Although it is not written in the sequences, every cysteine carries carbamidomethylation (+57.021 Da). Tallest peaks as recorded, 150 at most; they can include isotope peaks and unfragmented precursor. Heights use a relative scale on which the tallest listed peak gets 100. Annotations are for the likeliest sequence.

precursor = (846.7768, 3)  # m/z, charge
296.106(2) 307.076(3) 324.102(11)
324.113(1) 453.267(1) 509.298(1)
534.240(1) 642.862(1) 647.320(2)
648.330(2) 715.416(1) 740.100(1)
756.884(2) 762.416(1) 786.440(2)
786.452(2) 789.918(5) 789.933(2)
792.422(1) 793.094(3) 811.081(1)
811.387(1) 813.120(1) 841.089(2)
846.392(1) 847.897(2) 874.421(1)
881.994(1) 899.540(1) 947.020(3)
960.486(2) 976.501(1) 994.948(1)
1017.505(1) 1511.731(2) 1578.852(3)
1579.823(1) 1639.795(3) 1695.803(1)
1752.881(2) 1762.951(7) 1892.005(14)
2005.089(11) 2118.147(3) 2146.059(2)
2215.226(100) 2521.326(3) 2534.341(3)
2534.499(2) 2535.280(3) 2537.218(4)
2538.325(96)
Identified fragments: a2 at 296.106 | b2 at 324.102 | b4 at 534.240 | b5 at 647.320 | y6 at 715.416 | y7 at 786.452 | y14++ at 789.918 | y21+++ at 792.422 | b14-H2O++ at 811.387 | prec-NH3+++ at 841.089 | y16++ at 881.994 | y8 at 899.540 | b8 at 960.486 | b17++ at 976.501 | b9 at 1017.505 | b13 at 1511.731 | y14 at 1578.852 | b14 at 1639.795 | b15 at 1752.881 | y16 at 1762.951 | y17 at 1892.005 | y18 at 2005.089 | y19 at 2118.147 | y20 at 2215.226 | prec at 2538.325
Match: YCPLLEAIGTHQQQLAQDILAR
Estimated probability: 99%
Calculated monoisotopic mass: 2537.3060 Da
Share of listed intensity explained: 85%
Bonds covered: 13 of 21
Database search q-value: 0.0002
Observed mass: 2537.309 Da
Order not shown by the fragments: A7-I8, T10-Q13, D18-R22

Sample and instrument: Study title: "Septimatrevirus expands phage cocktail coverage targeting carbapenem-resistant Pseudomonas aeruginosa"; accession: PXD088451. Peptides were generated by digestion with trypsin. Instrument | timsTOF HT.